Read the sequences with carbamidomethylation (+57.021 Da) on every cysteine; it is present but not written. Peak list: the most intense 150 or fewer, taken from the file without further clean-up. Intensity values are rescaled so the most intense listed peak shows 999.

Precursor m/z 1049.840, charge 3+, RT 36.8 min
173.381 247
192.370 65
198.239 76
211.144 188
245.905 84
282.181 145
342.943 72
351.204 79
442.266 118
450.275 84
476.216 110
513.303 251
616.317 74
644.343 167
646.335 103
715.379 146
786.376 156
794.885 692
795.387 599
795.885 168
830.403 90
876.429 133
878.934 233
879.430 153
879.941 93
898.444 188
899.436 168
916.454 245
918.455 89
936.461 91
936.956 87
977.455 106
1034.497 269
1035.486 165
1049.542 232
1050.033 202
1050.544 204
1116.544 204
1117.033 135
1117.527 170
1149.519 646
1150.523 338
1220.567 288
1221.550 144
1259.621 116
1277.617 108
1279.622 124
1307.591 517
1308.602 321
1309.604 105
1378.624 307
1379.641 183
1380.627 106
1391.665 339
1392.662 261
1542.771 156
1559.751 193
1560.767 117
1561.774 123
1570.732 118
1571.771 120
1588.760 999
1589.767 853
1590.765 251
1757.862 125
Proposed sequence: TGAVLAMASNPTYNPAPLASAN[+0.9840]GTTEQNAWK [98%]
Modified residues: deamidation on N22; Molecular formula: C136H211N37O47S; Intensity explained: 77%; Bonds covered: 17 of 30; Protein's organism: Ferrimicrobium acidiphilum; Precursor neutral mass: 3146.498 Da
Fragment matches: y15 = 1588.760; y15 isotope = 1589.767; y15 2+ = 794.885; y10 = 1149.519; y15 2+ isotope = 795.387; y12 = 1307.591; b14 = 1391.665; y10 isotope = 1150.523; y12 isotope = 1308.602; y13 = 1378.624; y11 = 1220.567; y9 = 1034.497; b14 isotope = 1392.662; y15 2nd isotope = 1590.765; b6 = 513.303; b10 = 916.454; y17 2+ = 878.934; y21 2+ = 1116.544; b16 = 1559.751; b10-H2O = 898.444; int. PL = 211.144; b10-NH3 = 899.436; y15 2+ 2nd isotope = 795.885; b7 = 644.343; y15-NH3 2+ = 786.376; y17 2+ isotope = 879.430; b8 = 715.379; int. APL = 282.181; y7 = 876.429; b16 2nd isotope = 1561.774; b5 = 442.266; y15-H2O = 1570.732; b16 isotope = 1560.767; b13-H2O = 1259.621; int. NPTY = 476.216; b13 = 1277.617; y8 = 977.455; y12 2nd isotope = 1309.604; y5 = 646.335; y16 2+ = 830.403; int. PAPLA = 450.275

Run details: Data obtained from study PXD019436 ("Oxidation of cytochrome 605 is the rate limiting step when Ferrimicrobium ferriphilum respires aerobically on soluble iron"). The origin of the sample is Ferrimicrobium acidiphilum DSM 19497. Digestion of the proteins employed trypsin. Acquisition details: instrument Orbitrap Fusion, fragmentation HCD.